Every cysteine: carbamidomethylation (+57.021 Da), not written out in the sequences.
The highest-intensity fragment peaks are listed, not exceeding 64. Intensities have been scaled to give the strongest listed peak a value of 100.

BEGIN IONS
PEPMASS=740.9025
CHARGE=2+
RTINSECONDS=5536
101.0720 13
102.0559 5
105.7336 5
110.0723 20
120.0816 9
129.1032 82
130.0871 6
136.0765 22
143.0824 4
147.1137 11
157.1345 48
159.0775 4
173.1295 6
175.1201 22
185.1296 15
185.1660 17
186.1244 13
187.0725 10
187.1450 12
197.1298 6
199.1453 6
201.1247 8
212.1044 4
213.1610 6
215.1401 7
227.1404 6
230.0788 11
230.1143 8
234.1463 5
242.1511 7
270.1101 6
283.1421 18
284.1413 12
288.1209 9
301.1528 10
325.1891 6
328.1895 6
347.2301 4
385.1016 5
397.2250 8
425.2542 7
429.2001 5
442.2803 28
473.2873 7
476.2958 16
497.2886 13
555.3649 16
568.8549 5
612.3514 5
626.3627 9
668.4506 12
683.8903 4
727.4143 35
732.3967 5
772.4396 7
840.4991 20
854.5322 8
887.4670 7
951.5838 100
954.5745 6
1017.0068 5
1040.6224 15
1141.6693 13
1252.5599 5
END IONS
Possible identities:
1. DNN(deam)GKPWILPAVR, probability 98%
Calculated mass: 1479.7834 Da
Precursor mass error: +4.7 ppm
Source protein: Aspartate aminotransferase (AAT21, Q59N40)
Organism: Candida albicans
Precursor neutral mass: 1479.790 Da
Residues whose order the peaks leave open: D1-N2, G4-K5, P10-V12
Matched peaks:
| m/z | ion |
|---|---|
| 951.5838 | y8 |
| 442.2803 | y4 |
| 175.1201 | y1 |
| 555.3649 | y5 |
| 476.2958 | y8 2+ |
| 668.4506 | y6 |
| 230.0788 | b2 |
| 301.1528 | N(deam)GK internal |
| 626.3627 | y11 2+ |
| 397.2250 | PWI internal |
| 854.5322 | y7 |
| 425.2542 | y4-NH3 |
| 385.1016 | b4-NH3 |
| 568.8549 | y10 2+ |
| 732.3967 | precursor-NH3 2+ |

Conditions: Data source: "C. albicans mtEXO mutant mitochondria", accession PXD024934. Sample from Candida albicans. Recorded for this sample: material: isolated mitochondria; extract: FASP trypsin digest. Protease used: trypsin. Tandem mass spectra were obtained on LTQ Orbitrap Elite by means of HCD fragmentation.